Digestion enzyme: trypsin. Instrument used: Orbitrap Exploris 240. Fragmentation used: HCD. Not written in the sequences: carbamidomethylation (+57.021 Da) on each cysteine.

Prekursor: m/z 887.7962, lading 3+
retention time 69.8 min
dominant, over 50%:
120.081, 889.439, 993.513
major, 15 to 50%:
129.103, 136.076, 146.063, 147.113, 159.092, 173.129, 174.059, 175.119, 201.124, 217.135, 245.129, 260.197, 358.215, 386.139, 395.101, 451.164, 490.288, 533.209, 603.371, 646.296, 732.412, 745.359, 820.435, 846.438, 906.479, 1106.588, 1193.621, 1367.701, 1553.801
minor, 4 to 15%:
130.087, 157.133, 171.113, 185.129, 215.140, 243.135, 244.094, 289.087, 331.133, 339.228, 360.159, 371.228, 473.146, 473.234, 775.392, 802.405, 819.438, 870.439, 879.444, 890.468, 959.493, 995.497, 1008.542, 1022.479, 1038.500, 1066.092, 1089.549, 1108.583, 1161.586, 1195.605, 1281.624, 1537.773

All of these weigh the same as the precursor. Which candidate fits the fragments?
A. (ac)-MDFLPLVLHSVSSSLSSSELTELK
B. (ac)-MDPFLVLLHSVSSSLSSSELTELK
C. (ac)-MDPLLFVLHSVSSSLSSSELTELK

Choose B, (ac)-MDPFLVLLHSVSSSLSSSELTELK. How many b and y ions does each candidate match? 18 for A, 21 for B and 17 for C.

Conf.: 0.99
Assignments:
120.081  imm. F
129.103  y1-H2O
130.087  y1-NH3
146.063  a1
147.113  y1
173.129  int SL-CO
174.059  b1
201.124  int SL
215.140  int LT
217.135  int PF-CO
243.135  int EL
245.129  int PF
260.197  y2
289.087  b2
358.215  int PFL
360.159  int DPF
371.228  y3-H2O
386.139  b3
490.288  y4
533.209  b4
603.371  y5
646.296  b5
732.412  y6
745.359  b6
802.405  y7-NH3
819.438  y7
889.439  y8-NH3
906.479  y8
993.513  y9
1008.542  y19^2
1089.549  y10-NH3
1106.588  y10
1108.583  b9
1193.621  y11
1195.605  b10
1367.701  y13
1537.773  b14-H2O
1553.801  y15